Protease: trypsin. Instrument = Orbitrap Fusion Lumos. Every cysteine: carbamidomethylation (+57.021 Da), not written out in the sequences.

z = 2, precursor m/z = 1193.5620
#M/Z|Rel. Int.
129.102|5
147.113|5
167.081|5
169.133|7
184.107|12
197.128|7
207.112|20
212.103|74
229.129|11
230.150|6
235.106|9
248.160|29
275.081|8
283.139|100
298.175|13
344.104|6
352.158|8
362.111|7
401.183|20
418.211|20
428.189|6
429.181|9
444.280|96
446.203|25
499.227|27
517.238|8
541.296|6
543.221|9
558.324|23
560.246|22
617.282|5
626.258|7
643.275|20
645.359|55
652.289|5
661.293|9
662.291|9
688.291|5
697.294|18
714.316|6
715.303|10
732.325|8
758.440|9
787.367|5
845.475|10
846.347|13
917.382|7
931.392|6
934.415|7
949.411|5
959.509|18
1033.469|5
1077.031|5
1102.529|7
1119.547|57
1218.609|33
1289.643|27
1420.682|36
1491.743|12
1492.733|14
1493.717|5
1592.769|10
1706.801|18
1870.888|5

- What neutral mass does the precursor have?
  Result 2385.109 Da; calc: (m/z − 1.00728) × 2.

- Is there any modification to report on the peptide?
  No, there is none to report.

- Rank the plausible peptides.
  * SFPNAYNTAMAVCNSISNPVTK (99%)

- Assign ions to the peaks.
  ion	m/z
y1-H2O	129.102
y1	147.113
int(PV-CO)	169.133
int(PN-CO)	184.107
int(PV)	197.128
a2	207.112
int(PN)	212.103
y2-H2O	230.150
b2	235.106
y2	248.160
int(CN)	275.081
int(PNA)	283.139
int(PVT)	298.175
int(CNS-H2O)	344.104
int(CNS)	362.111
b4-H2O	428.189
b4-NH3	429.181
y4	444.280
b4	446.203
b5-H2O	499.227
b5	517.238
y5-NH3	541.296
y5	558.324
int(PNAYN)	560.246
y6	645.359
int(PNAYNT)	661.293
b6-H2O	662.291
y7	758.440
y8	845.475
b9-NH3	949.411
y9	959.509
y10-NH3	1102.529
y10	1119.547
y11	1218.609
y12	1289.643
y13	1420.682
y14	1491.743
y15	1592.769
y16	1706.801